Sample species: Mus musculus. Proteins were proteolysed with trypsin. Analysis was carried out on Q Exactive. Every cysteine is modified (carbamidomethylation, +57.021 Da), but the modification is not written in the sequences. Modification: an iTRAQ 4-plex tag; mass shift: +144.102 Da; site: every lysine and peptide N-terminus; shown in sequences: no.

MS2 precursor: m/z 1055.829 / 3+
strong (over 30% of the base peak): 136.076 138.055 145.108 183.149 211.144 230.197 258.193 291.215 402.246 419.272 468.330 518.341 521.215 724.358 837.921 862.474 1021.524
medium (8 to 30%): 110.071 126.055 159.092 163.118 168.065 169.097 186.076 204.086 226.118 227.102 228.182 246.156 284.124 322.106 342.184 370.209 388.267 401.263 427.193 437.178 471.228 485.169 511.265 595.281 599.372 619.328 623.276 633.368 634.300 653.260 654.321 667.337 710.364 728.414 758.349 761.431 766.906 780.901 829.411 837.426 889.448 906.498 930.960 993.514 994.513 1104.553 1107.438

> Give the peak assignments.
  322.106 y3 +N[Deamidated]GM
  485.169 y4 +Y
  653.260 y6 +PA
  1107.438 y12
  246.156 b1 +T
  521.215 b3 +CD
  634.300 b4 +I
  906.498 b5 +K
  1021.524 b6 +D
  511.265 b6++
  667.337 b9++ +PSQ
  724.358 b10++ +N
  780.901 b11++ +I
  837.921 b12++ +N
  930.960 b13++ +W
  829.411 b12-NH3++
  226.118 internal GPA
  284.124 internal PEG
  427.193 internal PSQN
  654.321 internal PSQNIN
  136.076 immonium Y
  159.092 immonium W
  145.108 cleaved tag

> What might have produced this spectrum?
TCDIKDPSQNINWVVPEGGGGPAYN[Deamidated]GM
Confidence: 95%

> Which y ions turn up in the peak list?
y3, y4, y6 and y12.